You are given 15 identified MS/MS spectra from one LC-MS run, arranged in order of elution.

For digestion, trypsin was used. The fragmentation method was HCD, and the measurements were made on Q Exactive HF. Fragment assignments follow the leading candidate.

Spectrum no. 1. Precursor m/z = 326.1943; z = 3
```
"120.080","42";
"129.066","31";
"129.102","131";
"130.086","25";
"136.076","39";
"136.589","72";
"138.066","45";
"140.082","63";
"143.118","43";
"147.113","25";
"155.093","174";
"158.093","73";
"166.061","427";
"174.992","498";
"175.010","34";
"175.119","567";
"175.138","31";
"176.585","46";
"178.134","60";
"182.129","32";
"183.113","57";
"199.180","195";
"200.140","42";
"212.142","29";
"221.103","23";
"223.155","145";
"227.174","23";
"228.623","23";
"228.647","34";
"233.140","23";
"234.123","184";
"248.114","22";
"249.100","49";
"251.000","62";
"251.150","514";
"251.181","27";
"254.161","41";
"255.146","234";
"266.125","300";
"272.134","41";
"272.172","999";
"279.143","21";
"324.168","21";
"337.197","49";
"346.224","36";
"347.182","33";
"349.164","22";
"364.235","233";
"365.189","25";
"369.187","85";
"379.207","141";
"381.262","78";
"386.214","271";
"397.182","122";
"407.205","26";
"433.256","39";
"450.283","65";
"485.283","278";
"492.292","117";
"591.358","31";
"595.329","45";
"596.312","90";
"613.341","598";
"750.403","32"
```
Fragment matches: 175.119 y1+; 272.172 y2+; 136.589 y2++; 386.214 y3+; 485.283 y4+; 613.341 y5+; 750.403 y6+; 227.174 b2+; 364.235 b3+; 492.292 b4+; 591.358 b5+; 158.093 y1-NH3+; 254.161 y2-H2O+; 255.146 y2-NH3+; 369.187 y3-NH3+; 596.312 y5-NH3+; 346.224 b3-H2O+; 199.180 a2+; 223.155 IH-CO internal; 251.150 IH internal; 266.125 HQ internal; 379.207 IHQ internal
Possible peptides:
- LIHQVNPR, 99%

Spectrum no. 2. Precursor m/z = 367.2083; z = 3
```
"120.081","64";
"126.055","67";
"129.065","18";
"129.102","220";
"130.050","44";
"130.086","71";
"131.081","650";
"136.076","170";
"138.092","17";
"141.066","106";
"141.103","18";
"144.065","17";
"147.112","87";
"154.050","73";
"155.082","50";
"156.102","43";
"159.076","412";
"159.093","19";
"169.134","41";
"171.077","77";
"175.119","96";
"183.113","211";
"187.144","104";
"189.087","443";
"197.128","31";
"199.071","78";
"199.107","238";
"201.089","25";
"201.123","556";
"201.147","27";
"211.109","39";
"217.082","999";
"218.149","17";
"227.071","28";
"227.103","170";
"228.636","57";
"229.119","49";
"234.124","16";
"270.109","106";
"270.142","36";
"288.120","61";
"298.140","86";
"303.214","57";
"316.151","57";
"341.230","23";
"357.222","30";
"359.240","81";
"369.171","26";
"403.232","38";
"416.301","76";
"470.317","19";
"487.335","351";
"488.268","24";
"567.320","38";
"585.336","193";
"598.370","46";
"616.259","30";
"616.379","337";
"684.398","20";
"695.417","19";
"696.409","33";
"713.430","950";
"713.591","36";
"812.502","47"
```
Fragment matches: 147.112 y1+; 303.214 y2+; 416.301 y3+; 487.335 y4+; 616.379 y5+; 713.430 y6+; 357.222 y6++; 812.502 y7+; 159.076 b2+; 288.120 b3+; 129.102 y1-H2O+; 130.086 y1-NH3+; 598.370 y5-H2O+; 695.417 y6-H2O+; 696.409 y6-NH3+; 141.066 b2-H2O+; 270.109 b3-H2O+; 369.171 b4-H2O+; 131.081 a2+; 169.134 VP-CO internal; 189.087 SE-CO internal; 197.128 VP internal; 199.071 SE-H2O internal; 199.107 PE-CO internal; 201.089 EA internal; 201.123 EV-CO internal; 211.109 EV-H2O internal; 217.082 SE internal; 227.103 PE internal; 229.119 EV internal; 298.140 PEA internal; 316.151 SEV internal; 341.230 AIR internal
Possible peptides:
- ASEVPEAIRK, 99%

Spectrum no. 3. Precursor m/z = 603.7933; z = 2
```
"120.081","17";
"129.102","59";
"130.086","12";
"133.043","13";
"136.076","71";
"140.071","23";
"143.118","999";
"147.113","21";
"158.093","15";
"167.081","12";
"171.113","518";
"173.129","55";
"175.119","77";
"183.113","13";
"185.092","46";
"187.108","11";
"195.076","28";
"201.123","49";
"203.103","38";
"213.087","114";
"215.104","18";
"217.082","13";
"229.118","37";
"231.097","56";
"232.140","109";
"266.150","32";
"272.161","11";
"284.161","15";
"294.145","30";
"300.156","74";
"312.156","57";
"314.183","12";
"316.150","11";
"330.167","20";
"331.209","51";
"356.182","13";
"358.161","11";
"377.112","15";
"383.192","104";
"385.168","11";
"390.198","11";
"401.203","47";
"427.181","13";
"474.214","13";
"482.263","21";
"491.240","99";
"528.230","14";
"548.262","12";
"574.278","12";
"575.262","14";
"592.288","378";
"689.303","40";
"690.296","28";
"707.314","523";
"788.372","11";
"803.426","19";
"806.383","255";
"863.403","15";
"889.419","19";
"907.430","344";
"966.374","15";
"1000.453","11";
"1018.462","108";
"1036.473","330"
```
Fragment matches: 175.119 y1+; 232.140 y2+; 331.209 y3+; 491.240 y4+; 592.288 y5+; 707.314 y6+; 806.383 y7+; 907.430 y8+; 1036.473 y9+; 171.113 b2+; 300.156 b3+; 401.203 b4+; 158.093 y1-NH3+; 314.183 y3-NH3+; 474.214 y4-NH3+; 574.278 y5-H2O+; 575.262 y5-NH3+; 689.303 y6-H2O+; 788.372 y7-H2O+; 889.419 y8-H2O+; 1018.462 y9-H2O+; 383.192 b4-H2O+; 482.263 b5-H2O+; 143.118 a2+; 272.161 a3+; 173.129 TV-CO internal; 183.113 TV-H2O internal; 187.108 VD-CO internal; 201.123 TV internal; 203.103 ET-CO internal; 213.087 ET-H2O internal; 215.104 VD internal; 217.082 DT internal; 229.118 VE internal; 231.097 ET internal; 312.156 VET-H2O internal; 316.150 TVD internal; 330.167 VET internal; 377.112 DTC(cam) internal; 133.043 Imm-C(cam)
Possible peptides:
- AVETVDTC(cam)VGR, 99%

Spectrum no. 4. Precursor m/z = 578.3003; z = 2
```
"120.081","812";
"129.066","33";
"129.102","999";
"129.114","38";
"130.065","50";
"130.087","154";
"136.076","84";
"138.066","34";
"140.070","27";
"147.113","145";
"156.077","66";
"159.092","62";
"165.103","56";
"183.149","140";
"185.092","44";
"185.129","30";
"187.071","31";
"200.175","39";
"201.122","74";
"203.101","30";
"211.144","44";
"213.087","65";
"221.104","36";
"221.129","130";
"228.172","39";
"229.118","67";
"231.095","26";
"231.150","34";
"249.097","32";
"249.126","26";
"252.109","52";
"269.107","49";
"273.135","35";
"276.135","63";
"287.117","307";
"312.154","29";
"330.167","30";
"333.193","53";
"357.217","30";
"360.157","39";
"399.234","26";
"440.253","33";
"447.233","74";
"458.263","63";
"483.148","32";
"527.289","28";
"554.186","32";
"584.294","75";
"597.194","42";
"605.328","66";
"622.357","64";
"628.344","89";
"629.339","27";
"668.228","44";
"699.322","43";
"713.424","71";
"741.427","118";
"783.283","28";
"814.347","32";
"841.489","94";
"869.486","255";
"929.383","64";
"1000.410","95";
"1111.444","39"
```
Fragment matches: 287.117 y2+; 399.234 b3+; 527.289 b4+; 628.344 b5+; 741.427 b6+; 869.486 b7+; 269.107 y2-H2O+; 129.114 a1+; 841.489 a7+
Possible peptides:
- RIEQTLQHM, 95%
Likely co-fragmented peptide: KVETFQADDDHNWK [z=3] - 147.113 y1+; 228.172 b2+; 333.193 y2+; 447.233 y3+; 458.263 b4+; 584.294 y4+; 605.328 b5+; 699.322 y5+; 814.347 y6+; 1000.410 y8+

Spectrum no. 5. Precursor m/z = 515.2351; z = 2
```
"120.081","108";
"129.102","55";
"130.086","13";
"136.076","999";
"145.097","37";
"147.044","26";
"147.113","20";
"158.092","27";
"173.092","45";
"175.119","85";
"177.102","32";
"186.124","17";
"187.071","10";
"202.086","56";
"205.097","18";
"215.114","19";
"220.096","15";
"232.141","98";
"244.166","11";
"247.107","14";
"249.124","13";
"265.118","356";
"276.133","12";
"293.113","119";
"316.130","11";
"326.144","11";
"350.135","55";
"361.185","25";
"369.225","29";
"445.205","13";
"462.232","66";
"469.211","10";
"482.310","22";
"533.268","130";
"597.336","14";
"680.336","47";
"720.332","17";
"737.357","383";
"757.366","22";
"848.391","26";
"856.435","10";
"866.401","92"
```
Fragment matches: 175.119 y1+; 232.141 y2+; 361.185 y3+; 462.232 y4+; 533.268 y5+; 680.336 y6+; 737.357 y7+; 866.401 y8+; 293.113 b2+; 350.135 b3+; 158.092 y1-NH3+; 215.114 y2-NH3+; 445.205 y4-NH3+; 720.332 y7-NH3+; 848.391 y8-H2O+; 265.118 a2+; 177.102 GF-CO internal; 187.071 EG internal; 205.097 GF internal; 276.133 GFA internal; 120.081 Imm-F; 136.076 Imm-Y
Possible peptides:
- YEGFATEGR, 99%
Likely co-fragmented peptide: TAVC(cam)DIPPR [z=2] - 173.092 b2+; 369.225 y3+; 482.310 y4+; 597.336 y5+; 757.366 y6+; 856.435 y7+

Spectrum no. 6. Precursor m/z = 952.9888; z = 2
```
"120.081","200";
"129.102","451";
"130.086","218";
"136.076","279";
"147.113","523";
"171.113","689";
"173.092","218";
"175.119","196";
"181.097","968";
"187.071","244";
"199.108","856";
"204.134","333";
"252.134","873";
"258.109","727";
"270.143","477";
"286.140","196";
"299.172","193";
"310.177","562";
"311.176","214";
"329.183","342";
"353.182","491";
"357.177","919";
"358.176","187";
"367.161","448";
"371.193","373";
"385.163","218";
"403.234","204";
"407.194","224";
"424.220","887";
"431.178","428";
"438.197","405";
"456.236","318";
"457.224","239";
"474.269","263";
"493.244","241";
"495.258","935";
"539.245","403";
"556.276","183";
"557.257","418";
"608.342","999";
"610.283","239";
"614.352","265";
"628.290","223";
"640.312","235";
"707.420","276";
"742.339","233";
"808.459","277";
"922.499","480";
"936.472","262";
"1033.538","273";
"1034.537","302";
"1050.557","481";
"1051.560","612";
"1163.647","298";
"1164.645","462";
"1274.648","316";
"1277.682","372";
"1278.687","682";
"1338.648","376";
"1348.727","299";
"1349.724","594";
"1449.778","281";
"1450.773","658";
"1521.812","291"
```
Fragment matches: 147.113 y1+; 310.177 y2+; 424.220 y3+; 495.258 y4+; 608.342 y5+; 707.420 y6+; 808.459 y7+; 922.499 y8+; 1050.557 y9+; 1163.647 y10+; 1277.682 y11+; 1348.727 y12+; 1449.778 y13+; 187.071 b2+; 557.257 b6+; 628.290 b7+; 742.339 b8+; 129.102 y1-H2O+; 130.086 y1-NH3+; 407.194 y3-NH3+; 1033.538 y9-NH3+; 367.161 b4-H2O+; 438.197 b5-H2O+; 539.245 b6-H2O+; 610.283 b7-H2O+; 252.134 PTA-H2O internal; 270.143 PTA internal; 299.172 ANL internal; 358.176 ATAN internal; 371.193 PTAT internal; 556.276 PTATAN internal; 136.076 Imm-Y; 1034.537 y9-NH3+ isotope; 1051.560 y9+ isotope
Possible peptides:
- ADPTATANLQNTVLANYK, 99%

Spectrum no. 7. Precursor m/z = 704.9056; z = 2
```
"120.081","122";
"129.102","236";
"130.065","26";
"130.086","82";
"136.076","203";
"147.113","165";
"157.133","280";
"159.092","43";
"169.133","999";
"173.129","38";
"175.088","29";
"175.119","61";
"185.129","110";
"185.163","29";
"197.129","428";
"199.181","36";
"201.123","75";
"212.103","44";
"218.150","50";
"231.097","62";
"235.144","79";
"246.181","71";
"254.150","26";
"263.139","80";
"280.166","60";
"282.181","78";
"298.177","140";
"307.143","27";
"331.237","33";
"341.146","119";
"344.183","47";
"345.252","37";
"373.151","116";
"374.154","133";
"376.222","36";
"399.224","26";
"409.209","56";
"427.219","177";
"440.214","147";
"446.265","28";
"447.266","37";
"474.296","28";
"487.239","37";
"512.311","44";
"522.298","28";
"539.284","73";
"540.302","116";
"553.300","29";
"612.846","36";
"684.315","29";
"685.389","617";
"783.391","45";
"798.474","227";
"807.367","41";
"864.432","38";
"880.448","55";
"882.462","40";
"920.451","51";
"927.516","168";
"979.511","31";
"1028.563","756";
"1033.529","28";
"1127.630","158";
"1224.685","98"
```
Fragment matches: 147.113 y1+; 246.181 y2+; 345.252 y3+; 474.296 y4+; 685.389 y6+; 798.474 y7+; 927.516 y8+; 1028.563 y9+; 1127.630 y10+; 1224.685 y11+; 612.846 y11++; 185.129 b2+; 282.181 b3+; 129.102 y1-H2O+; 130.086 y1-NH3+; 157.133 a2+; 280.166 PVT-H2O internal; 298.177 PVT internal; 341.146 PNE internal; 344.183 TEL internal; 427.219 PVTE internal; 440.214 PNEV internal; 539.284 PNEVV internal; 540.302 PVTEL internal
Possible peptides:
- ALPVTELPNEVVK, 99%

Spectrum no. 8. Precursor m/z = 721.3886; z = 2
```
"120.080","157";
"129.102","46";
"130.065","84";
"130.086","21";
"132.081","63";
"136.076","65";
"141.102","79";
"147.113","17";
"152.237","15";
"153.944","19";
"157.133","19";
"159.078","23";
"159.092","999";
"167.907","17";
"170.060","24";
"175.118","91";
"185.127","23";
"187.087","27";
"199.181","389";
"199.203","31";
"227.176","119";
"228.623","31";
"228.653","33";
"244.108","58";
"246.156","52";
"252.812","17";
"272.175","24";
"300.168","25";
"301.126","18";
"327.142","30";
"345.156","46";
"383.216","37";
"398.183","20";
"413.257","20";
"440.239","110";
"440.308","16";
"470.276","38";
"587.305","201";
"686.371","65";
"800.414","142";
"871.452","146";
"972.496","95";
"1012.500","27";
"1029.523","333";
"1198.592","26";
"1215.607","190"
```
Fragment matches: 175.118 y1+; 246.156 y2+; 383.216 y3+; 440.239 y4+; 587.305 y5+; 686.371 y6+; 800.414 y7+; 871.452 y8+; 972.496 y9+; 1029.523 y10+; 1215.607 y11+; 227.176 b2+; 413.257 b3+; 470.276 b4+; 1012.500 y10-NH3+; 1198.592 y11-NH3+; 199.181 a2+; 159.078 GT internal; 244.108 WG internal; 272.175 LW-CO internal; 300.168 LW internal; 345.156 WGT internal; 120.080 Imm-F; 159.092 Imm-W
Possible peptides:
- LLWGTANVFGHAR, 99%

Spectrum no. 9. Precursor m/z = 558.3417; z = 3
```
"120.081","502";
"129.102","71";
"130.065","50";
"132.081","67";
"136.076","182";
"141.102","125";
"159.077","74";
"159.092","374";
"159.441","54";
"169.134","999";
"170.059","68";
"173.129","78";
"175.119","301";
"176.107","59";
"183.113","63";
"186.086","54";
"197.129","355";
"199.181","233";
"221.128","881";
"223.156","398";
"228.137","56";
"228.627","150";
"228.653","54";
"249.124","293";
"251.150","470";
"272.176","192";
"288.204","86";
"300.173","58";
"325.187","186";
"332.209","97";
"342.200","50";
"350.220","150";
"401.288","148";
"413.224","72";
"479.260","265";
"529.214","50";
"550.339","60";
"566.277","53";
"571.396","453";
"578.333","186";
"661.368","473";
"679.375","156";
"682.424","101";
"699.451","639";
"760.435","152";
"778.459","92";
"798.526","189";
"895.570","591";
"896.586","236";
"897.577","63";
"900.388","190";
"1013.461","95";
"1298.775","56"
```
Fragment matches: 175.119 y1+; 288.204 y2+; 401.288 y3+; 571.396 y5+; 699.451 y6+; 798.526 y7+; 895.570 y8+; 251.150 b2+; 350.220 b3+; 479.260 b4+; 578.333 b5+; 679.375 b6+; 778.459 b7+; 682.424 y6-NH3+; 332.209 b3-H2O+; 661.368 b6-H2O+; 760.435 b7-H2O+; 223.156 a2+; 550.339 a5+; 169.134 VP-CO internal; 186.086 QG internal; 197.129 VP internal; 228.137 VQ internal; 325.187 PVQ internal
Possible peptides:
- HIVEVTVPVQGILLR, 99%

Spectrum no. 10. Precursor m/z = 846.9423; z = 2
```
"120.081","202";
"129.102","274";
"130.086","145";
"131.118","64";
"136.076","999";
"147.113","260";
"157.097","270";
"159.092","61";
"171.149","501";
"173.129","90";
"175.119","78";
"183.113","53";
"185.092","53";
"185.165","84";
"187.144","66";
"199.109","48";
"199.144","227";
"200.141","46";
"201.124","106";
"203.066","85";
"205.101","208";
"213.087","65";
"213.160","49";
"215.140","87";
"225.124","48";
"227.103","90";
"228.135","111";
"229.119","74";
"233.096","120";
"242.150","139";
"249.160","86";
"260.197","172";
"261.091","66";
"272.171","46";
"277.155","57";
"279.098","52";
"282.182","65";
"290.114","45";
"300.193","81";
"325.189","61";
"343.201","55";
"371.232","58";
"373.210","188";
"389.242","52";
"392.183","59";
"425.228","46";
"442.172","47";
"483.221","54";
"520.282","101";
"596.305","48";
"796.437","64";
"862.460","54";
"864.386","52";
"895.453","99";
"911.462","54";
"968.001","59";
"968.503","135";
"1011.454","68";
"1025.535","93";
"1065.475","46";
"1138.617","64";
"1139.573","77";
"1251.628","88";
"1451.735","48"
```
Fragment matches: 147.113 y1+; 895.453 y8+; 1251.628 y12+; 1451.735 y14+; 242.150 b2+; 343.201 b3+; 129.102 y1-H2O+; 130.086 y1-NH3+; 200.141 y2-H2O+; 201.124 y2-NH3+; 225.124 b2-NH3+; 325.189 b3-H2O+; 596.305 b6-H2O+; 136.076 Imm-Y
Possible peptides:
- IQTVGDAISYIEANAK, 90%

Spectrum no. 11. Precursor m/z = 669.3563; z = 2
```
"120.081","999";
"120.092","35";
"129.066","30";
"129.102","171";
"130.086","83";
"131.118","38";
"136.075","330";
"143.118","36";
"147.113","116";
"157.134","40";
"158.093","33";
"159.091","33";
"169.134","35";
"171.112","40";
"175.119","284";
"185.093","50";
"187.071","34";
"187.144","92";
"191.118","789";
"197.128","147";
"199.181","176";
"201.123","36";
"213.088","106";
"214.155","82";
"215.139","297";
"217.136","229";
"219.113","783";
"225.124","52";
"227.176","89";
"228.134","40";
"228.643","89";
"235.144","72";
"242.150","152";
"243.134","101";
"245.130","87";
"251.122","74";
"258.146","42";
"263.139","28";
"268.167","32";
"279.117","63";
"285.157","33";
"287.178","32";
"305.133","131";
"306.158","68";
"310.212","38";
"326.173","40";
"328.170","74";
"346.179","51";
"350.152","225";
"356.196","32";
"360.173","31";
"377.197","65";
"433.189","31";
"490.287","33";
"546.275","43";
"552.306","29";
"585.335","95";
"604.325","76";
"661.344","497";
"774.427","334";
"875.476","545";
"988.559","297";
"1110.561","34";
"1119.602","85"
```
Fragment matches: 175.119 y1+; 306.158 y2+; 377.197 y3+; 604.325 y5+; 661.344 y6+; 774.427 y7+; 875.476 y8+; 988.559 y9+; 1119.602 y10+; 219.113 b2+; 350.152 b3+; 158.093 y1-NH3+; 360.173 y3-NH3+; 546.275 b5-H2O+; 191.118 a2+; 143.118 IG-CO internal; 171.112 IG internal; 187.144 LT-CO internal; 197.128 LT-H2O internal; 215.139 LT internal; 217.136 ML-CO internal; 228.134 NL internal; 245.130 ML internal; 251.122 FM-CO internal; 279.117 FM internal; 285.157 IGN internal; 328.170 MLT-H2O internal; 346.179 MLT internal; 120.081 Imm-F
Possible peptides:
- AFMLTIGNLAMR, 99%

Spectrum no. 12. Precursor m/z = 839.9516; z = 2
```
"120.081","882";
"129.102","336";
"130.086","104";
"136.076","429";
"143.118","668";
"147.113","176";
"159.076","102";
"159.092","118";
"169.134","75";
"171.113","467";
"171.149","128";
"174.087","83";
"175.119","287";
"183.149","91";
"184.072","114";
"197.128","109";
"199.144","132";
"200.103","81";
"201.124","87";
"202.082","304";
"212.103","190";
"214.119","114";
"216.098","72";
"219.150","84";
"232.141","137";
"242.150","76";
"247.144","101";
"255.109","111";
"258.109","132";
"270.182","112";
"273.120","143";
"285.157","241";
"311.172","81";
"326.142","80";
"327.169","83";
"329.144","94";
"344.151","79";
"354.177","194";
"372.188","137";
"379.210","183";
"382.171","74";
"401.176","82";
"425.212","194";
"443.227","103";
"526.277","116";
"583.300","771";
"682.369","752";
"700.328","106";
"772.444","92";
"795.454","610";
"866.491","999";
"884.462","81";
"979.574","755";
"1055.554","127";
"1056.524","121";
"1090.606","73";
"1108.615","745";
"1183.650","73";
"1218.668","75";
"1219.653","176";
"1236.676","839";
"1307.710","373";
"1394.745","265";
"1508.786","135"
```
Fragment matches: 175.119 y1+; 232.141 y2+; 379.210 y3+; 526.277 y4+; 583.300 y5+; 682.369 y6+; 795.454 y7+; 866.491 y8+; 979.574 y9+; 1108.615 y10+; 1236.676 y11+; 1307.710 y12+; 1394.745 y13+; 1508.786 y14+; 171.113 b2+; 285.157 b3+; 372.188 b4+; 443.227 b5+; 700.328 b7+; 1090.606 y10-H2O+; 1218.668 y11-H2O+; 1219.653 y11-NH3+; 354.177 b4-H2O+; 425.212 b5-H2O+; 143.118 a2+; 159.076 SA internal; 174.087 NS-CO internal; 184.072 NS-H2O internal; 200.103 AQ internal; 202.082 NS internal; 214.119 VN internal; 255.109 NSA-H2O internal; 258.109 QE internal; 270.182 IVG internal; 273.120 NSA internal; 329.144 AQE internal; 401.176 NSAQ internal; 120.081 Imm-F
Possible peptides:
- AVNSAQELAIVGFFGR, 99%

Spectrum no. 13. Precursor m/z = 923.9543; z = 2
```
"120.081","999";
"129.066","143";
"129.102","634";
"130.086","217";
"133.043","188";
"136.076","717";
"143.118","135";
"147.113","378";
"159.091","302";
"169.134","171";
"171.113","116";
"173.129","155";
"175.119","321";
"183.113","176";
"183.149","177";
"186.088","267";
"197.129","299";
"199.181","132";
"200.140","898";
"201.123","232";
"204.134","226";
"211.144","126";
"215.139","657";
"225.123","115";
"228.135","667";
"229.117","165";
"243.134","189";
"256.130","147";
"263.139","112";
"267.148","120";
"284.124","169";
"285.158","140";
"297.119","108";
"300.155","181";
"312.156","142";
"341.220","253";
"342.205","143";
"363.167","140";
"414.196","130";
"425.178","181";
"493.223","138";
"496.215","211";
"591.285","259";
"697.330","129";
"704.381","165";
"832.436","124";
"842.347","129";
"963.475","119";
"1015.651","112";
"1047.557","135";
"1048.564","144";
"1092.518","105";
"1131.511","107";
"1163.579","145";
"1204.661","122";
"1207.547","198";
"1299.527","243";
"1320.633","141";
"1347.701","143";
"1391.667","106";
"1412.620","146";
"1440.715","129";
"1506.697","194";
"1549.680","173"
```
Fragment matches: 147.113 y1+; 204.134 y2+; 704.381 y6+; 832.436 y7+; 963.475 y8+; 1092.518 y9+; 1207.547 y10+; 1320.633 y11+; 1391.667 y12+; 1506.697 y13+; 228.135 b2+; 341.220 b3+; 129.102 y1-H2O+; 130.086 y1-NH3+; 200.140 a2+; 285.158 NIG internal; 300.155 IDA internal; 342.205 LID internal; 133.043 Imm-C(cam)
Possible peptides:
- NLIDALDEMQIC(cam)NIGK, 99%

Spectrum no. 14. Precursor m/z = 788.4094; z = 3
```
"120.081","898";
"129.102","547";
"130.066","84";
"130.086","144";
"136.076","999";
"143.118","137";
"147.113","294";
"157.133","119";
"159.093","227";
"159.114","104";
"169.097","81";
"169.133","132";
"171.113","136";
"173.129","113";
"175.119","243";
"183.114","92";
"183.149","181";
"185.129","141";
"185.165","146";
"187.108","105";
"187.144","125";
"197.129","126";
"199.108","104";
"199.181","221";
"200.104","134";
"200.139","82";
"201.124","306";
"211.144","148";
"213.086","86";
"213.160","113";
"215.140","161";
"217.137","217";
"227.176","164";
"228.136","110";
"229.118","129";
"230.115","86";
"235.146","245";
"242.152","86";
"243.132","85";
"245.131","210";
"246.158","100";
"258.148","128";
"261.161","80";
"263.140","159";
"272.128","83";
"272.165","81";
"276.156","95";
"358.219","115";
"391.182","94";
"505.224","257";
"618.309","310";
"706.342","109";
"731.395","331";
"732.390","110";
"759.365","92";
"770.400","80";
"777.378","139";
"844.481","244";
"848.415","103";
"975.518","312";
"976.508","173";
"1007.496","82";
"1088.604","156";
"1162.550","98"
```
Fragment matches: 147.113 y1+; 276.156 y2+; 391.182 y3+; 505.224 y4+; 618.309 y5+; 731.395 y6+; 844.481 y7+; 975.518 y8+; 1088.604 y9+; 263.140 b2+; 706.342 b7+; 777.378 b8+; 848.415 b9+; 1162.550 b12+; 129.102 y1-H2O+; 130.086 y1-NH3+; 258.148 y2-H2O+; 130.066 y2-NH3++; 245.131 b2-H2O+; 759.365 b8-H2O+; 235.146 a2+; 199.181 II-CO internal; 200.104 AQ internal; 200.139 IN-CO internal; 201.124 DI-CO internal; 227.176 II internal; 228.136 IN internal; 229.118 DI internal; 358.219 IIM internal; 136.076 Imm-Y
Possible peptides:
- VYTAAEAAAQADIIMILINDEK, 99%

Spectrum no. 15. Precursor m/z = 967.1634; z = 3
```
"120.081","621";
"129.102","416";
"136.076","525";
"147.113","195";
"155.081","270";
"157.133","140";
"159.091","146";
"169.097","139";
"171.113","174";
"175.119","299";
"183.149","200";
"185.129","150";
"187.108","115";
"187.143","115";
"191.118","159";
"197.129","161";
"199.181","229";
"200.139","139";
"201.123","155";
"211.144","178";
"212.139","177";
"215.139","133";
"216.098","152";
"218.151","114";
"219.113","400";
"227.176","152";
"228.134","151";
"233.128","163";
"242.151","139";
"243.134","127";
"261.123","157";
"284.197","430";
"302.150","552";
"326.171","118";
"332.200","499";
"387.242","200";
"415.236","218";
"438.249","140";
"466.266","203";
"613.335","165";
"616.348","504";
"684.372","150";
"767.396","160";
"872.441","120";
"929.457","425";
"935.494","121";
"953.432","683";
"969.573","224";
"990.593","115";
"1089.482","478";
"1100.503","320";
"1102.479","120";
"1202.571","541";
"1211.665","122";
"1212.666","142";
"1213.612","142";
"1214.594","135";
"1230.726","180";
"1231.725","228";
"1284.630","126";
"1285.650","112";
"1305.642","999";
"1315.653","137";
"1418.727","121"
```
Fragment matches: 147.113 y1+; 218.151 y2+; 466.266 y4+; 613.335 y5+; 684.372 y6+; 872.441 y8+; 929.457 y9+; 1089.482 y10+; 1202.571 y11+; 1315.653 y12+; 171.113 b2+; 284.197 b3+; 129.102 y1-H2O+; 200.139 y2-H2O+; 201.123 y2-NH3+; 120.081 Imm-F
Possible peptides:
- IGIIENLM(ox)DKVDNLILC(cam)GGMAFTFAK, 90%